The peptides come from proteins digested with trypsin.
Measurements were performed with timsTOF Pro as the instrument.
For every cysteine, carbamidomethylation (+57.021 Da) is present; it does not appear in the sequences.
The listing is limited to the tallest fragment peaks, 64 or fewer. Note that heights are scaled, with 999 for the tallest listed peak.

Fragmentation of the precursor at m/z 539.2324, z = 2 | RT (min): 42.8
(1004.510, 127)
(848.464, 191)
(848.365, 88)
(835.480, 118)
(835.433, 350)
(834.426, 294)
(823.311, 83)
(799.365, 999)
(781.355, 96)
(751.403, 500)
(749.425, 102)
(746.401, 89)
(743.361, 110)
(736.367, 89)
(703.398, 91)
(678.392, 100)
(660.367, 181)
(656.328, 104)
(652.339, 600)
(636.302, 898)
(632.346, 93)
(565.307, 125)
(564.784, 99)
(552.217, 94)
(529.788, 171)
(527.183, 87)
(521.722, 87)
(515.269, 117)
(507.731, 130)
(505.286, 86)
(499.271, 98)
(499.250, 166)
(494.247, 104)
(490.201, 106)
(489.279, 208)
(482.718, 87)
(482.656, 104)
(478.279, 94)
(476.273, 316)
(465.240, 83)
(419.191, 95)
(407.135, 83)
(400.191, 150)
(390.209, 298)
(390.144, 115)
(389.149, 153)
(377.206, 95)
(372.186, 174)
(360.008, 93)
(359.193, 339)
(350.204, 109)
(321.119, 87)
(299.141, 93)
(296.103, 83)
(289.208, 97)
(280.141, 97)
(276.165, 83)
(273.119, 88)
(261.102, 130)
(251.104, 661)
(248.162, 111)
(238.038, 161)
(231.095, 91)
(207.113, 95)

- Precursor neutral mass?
  1076.450 Da, from (m/z − 1.00728) × 2.

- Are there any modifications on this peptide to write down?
  No reportable modification.

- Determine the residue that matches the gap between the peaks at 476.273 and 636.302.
  The step is 160.029; cysteine (C) with carbamidomethylation has residue mass 160.031 and matches it.

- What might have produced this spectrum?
  DYYCVETK (99%)

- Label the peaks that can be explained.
  y6 = 799.365; y5 = 636.302; a2 = 251.104; y3-18 = 359.193; y4 = 476.273; CVE internal = 389.149; y6^2 = 400.191; y2 = 248.162; CVET internal = 490.201; y6-18 = 781.355; y3 = 377.206; YCVE internal = 552.217

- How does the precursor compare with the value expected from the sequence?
  +1.7 ppm, based on a calculated m/z of 539.2315.